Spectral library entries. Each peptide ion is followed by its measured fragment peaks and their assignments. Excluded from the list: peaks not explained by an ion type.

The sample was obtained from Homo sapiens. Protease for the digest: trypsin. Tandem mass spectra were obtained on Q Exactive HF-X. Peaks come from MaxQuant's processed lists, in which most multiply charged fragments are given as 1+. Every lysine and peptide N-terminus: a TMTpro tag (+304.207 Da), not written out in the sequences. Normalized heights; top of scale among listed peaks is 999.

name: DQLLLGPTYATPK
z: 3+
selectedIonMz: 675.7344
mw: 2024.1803
mz_values: [136.0758, 155.0816, 171.1129, 173.0923, 181.0972, 199.1078, 207.1130, 235.1073, 237.1235, 238.1186, 247.1077, 256.1295, 265.1182, 305.2141, 318.1449, 336.1557, 344.1605, 362.1710, 419.1925, 420.2415, 433.2083, 451.3204, 520.3050, 532.8058, 548.3019, 548.3735, 631.4106, 633.3901, 649.4214, 661.3849, 702.4476, 720.4579, 746.4737, 756.4575, 774.4691, 859.5596, 865.5107, 883.5209, 887.5532, 944.5748, 1124.6656, 1142.6772]
intensity_values: [200, 67, 79, 27, 157, 75, 23, 33, 15, 171, 22, 99, 14, 87, 20, 26, 45, 38, 17, 133, 22, 302, 31, 11, 291, 999, 33, 105, 156, 696, 83, 95, 93, 14, 779, 33, 17, 27, 427, 320, 45, 21]
assignment: ["Y immonium", "internal GP", "internal LG", "internal AT", "internal PT-H2O", "internal PT", "internal YA-CO", "internal YA", "internal TY-CO", "internal GPT-H2O", "internal TY-H2O", "internal GPT", "internal TY", "intact tag", "internal TYA-H2O", "internal TYA", "internal PTY-H2O", "internal PTY", "internal GPTY", "b_1", "internal PTYA", "y_1", "a_2", "y_7-NH3^2", "b_2", "y_2", "y_3-H2O", "a_3", "y_3", "b_3", "y_4-H2O", "y_4", "a_4", "b_4-H2O", "b_4", "a_5", "y_5-H2O", "y_5", "b_5", "b_6", "b_8-H2O", "b_8"]
Est. probability: 0.99

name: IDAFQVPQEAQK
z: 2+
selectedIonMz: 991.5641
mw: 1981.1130
mz_values: [120.0813, 226.1187, 276.1351, 305.2142, 329.1460, 347.1708, 355.1615, 390.3038, 418.2988, 426.1987, 451.3207, 462.1984, 533.3264, 554.2582, 561.3696, 562.3517, 576.3679, 579.3799, 604.3634, 650.4167, 723.4377, 751.4319, 761.4483, 779.4587, 851.4971, 861.4836, 879.4911, 907.5197, 950.5643, 978.5594, 986.5608, 987.5446, 1004.5709, 1103.6401, 1214.6693, 1231.7002, 1332.7136, 1378.7642, 1403.7518, 1449.8041, 1564.8215, 1982.1316]
intensity_values: [30, 57, 26, 167, 13, 11, 62, 121, 232, 56, 293, 21, 375, 43, 14, 51, 37, 138, 250, 202, 115, 323, 23, 116, 136, 17, 840, 41, 88, 490, 33, 59, 999, 107, 19, 28, 25, 23, 20, 24, 17, 111]
assignment: ["F immonium", "internal PQ", "internal FQ", "intact tag", "internal QEA", "internal AFQ", "internal PQE", "a_1", "b_1", "internal PQEA", "y_1", "internal DAFQ", "b_2", "internal PQEAQ", "y_2-H2O", "y_2-NH3", "a_3", "y_2", "b_3", "y_3", "a_4", "b_4", "y_4-H2O", "y_4", "a_5", "b_5-H2O", "b_5", "y_5", "a_6", "b_6", "y_6-H2O", "y_6-NH3", "y_6", "y_7", "y_8-NH3", "y_8", "b_9", "y_9", "b_10", "y_10", "y_11", "precursor"]
Est. probability: 0.99